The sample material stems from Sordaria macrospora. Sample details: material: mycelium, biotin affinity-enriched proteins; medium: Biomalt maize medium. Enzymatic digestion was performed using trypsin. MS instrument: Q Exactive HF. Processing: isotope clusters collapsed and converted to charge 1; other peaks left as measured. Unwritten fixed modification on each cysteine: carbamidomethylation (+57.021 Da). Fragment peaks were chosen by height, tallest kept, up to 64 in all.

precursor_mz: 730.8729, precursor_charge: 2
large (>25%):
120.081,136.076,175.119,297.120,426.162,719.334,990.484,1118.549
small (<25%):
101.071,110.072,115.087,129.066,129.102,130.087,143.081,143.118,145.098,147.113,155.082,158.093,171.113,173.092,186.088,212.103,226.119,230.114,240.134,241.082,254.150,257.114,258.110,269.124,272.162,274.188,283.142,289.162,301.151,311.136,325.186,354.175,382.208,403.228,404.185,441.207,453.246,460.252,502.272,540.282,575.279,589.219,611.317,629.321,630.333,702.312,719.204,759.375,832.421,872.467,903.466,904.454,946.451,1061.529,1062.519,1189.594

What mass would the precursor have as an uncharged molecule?
Multiplying (m/z − 1.00728) by 2 gives a neutral mass of 1459.731 Da.

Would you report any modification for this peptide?
Nope.

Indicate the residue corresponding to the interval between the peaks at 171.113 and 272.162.
gap=101.049; residue=threonine (T); residue mass=101.048

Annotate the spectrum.
int. AG-CO 101.071, int. AG 129.066, a2 143.118, int. AT-CO 145.098, int. AT-H2O 155.082, y1-NH3 158.093, b2 171.113, int. AT 173.092, y1 175.119, int. TAG-H2O 212.103, int. TAG 230.114, b3-H2O 254.150, b3 272.162, int. ATAG 301.151, b4-H2O 325.186, b5-H2O 382.208, b6-H2O 453.246, b7-H2O 540.282, b8-H2O 611.317, b8 629.321, y7-NH3 702.312, y7 719.334, y8 832.421, y9 903.466, y10 990.484, y11 1061.529, y12 1118.549, y13 1189.594

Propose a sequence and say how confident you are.
VATAGASAIPMGMGAR 99%

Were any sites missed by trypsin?
No.

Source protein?
Uncharacterized protein (SMACR_07382, A0A8S8ZNN9), residues 360 to 375.

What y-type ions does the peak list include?
y1, y7, y8, y9, y10, y11, y12 and y13.